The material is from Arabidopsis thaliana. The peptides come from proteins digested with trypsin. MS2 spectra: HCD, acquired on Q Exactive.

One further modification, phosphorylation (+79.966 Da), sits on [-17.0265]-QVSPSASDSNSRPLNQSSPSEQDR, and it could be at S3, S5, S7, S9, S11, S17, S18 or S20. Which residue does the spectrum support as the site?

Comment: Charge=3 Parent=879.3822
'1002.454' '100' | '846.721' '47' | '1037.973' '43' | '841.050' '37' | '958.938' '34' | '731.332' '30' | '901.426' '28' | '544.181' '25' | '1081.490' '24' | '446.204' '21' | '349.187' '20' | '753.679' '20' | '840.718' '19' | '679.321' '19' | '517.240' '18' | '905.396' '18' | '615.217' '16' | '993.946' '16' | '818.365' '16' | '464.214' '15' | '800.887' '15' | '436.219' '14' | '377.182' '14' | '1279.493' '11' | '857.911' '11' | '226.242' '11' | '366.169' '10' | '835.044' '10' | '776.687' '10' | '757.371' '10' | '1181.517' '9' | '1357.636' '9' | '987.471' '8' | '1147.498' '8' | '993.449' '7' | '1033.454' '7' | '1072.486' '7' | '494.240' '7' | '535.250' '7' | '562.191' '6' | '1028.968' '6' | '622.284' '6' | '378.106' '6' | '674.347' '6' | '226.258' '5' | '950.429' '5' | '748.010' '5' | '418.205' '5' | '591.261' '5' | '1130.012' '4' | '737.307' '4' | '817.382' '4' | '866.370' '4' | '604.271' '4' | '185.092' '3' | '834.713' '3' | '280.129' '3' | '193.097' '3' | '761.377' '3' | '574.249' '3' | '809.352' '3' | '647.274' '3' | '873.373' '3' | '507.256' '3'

The modification sits at S3, so the peptide is [-17.0265]-QVS[+79.9663]PSASDSNSRPLNQSSPSEQDR. For b3 at 378.106, y20^2 at 1081.490 and y21^2 at 1130.012, S3 gives a match and placement on S5 gives none. Fits S3, not S7: y18^2 at 1002.454, y19^2 at 1037.973 and y20^2 at 1081.490. On the basis of y17^2 at 958.938, y18^2 at 1002.454 and y19^2 at 1037.973, the site that fits is S3, not S9.

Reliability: high, 99%
Fragment matches:
185.09,int PS
193.10,b2-H2O
280.13,b3-H3PO4
366.17,y6^2
377.18,b4-H3PO4
378.11,b3
418.21,y3
464.21,b5-H3PO4
535.25,b6-H3PO4
544.18,b5-H2O
562.19,b5
574.25,y10^2
591.26,b12-H3PO4^2
615.22,b6-H2O
622.28,b7-H3PO4
679.32,y12^2
731.33,y6
737.31,b8-H3PO4
753.68,y21^3
757.37,y13^2
800.89,y14^2
817.38,b16-H3PO4^2
818.37,y7
846.72,p-H3PO4^3
857.91,y15^2
866.37,b16^2
873.37,p-H2O^3
901.43,y16^2
905.40,y8
950.43,y17-NH3^2
958.94,y17^2
993.45,y18-H2O^2
993.95,y18-NH3^2
1002.45,y18^2
1028.97,y19-H2O^2
1033.45,y9
1037.97,y19^2
1072.49,y20-H2O^2
1081.49,y20^2
1130.01,y21^2
1147.50,y10
1181.52,b12-H3PO4
1279.49,b12
1357.64,y12